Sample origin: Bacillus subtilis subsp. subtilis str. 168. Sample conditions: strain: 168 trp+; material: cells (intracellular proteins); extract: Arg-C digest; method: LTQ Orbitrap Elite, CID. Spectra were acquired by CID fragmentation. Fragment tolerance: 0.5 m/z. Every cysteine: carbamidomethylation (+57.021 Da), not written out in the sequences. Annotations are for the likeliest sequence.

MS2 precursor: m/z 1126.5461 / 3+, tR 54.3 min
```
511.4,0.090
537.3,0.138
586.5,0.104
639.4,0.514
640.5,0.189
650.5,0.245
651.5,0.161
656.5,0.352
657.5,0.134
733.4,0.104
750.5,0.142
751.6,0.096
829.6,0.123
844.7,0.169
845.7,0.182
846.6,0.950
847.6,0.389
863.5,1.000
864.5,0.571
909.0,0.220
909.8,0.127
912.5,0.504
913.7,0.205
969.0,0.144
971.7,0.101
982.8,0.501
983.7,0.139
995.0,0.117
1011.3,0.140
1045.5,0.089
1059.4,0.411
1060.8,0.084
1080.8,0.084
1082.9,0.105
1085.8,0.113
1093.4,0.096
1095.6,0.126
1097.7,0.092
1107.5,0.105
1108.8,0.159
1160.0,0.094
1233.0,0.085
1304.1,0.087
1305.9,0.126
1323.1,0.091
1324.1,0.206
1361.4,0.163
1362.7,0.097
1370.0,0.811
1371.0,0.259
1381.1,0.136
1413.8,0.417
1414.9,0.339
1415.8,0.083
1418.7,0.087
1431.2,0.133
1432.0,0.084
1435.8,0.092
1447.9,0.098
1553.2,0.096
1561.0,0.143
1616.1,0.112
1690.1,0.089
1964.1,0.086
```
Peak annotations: 639.4 -> y6, 1045.5 -> y17^2, 1324.1 -> y22^2, 1381.1 -> y23^2 +N, 1431.2 -> y24^2 +T, 1097.7 -> y28^3, 1435.8 -> b13, 844.7 -> b15^2 +HD, 909.0 -> b16^2 +E, 1964.1 -> b17 +F, 982.8 -> b17^2, 1095.6 -> b19^2 +PE, 1160.0 -> b20^2 +Q[+0.9840], 1305.9 -> b22^2 +YQ, 1370.0 -> b23^2 +E, 1616.1 -> b28^2, 750.5 -> y7-H2O, 1361.4 -> b23-H2O^2, 1059.4 -> y9 or y27^3, 1418.7 -> b24^2 or b13-NH3, 640.5 -> y6 iso1
First choice: SDSNLTNPIKAFFHDEFPEQ[+0.9840]YQEPPGLQK (tentative); SDSNLTN[+0.9840]PIKAFFHDEFPEQYQEPPGLQK (speculative)
The site of the modification is ambiguous.
Taxon: Bacillus subtilis